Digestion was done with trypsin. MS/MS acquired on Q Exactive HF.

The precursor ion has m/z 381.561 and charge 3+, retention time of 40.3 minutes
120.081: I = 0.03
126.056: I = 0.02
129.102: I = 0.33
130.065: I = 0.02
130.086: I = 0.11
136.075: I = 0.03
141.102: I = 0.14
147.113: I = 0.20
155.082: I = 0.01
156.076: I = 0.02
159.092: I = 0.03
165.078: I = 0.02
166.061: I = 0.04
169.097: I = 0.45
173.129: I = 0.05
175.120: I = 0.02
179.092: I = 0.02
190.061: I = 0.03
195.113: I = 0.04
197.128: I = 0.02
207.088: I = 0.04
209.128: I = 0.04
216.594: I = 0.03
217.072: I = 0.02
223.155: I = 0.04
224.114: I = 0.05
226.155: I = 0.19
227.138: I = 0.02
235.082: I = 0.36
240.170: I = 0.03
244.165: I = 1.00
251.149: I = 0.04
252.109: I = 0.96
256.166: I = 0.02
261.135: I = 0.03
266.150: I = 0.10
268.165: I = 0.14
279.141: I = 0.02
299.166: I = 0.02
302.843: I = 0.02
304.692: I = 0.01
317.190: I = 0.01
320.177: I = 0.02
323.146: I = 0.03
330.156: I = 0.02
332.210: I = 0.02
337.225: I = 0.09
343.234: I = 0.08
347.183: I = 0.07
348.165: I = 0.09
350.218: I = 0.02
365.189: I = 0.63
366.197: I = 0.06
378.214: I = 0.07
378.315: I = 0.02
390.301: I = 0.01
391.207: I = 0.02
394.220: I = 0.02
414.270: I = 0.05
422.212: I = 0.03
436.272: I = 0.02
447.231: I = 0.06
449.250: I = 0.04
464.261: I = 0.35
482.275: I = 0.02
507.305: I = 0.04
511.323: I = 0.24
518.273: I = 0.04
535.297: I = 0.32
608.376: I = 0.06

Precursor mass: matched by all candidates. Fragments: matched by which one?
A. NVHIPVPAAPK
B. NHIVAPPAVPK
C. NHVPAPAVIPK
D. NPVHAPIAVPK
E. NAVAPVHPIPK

Selected: B, NHIVAPPAVPK. How many b and y ions does each candidate match? 3 for A, 12 for B, 3 for C, 4 for D and 2 for E.

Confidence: confident
Marked peaks:
y1	147.113
y2	244.165
y3	343.234
y4	414.270
y5	511.323
y5(2+)	256.166
y6	608.376
y6(2+)	304.692
b2	252.109
b3	365.189
b4	464.261
b5	535.297
y1-18	129.102
y1-17	130.086
y2-18	226.155
y2-17	227.138
b2-17	235.082
b3-18	347.183
b3-17	348.165
b4-17	447.231
b5-17	518.273
a2	224.114
a5	507.305
internal AP-28	141.102
internal AP	169.097
internal PP	195.113
internal VP	197.128
internal HI-28	223.155
internal HI	251.149
internal APP	266.150
internal VAP	268.165
internal HIV	350.218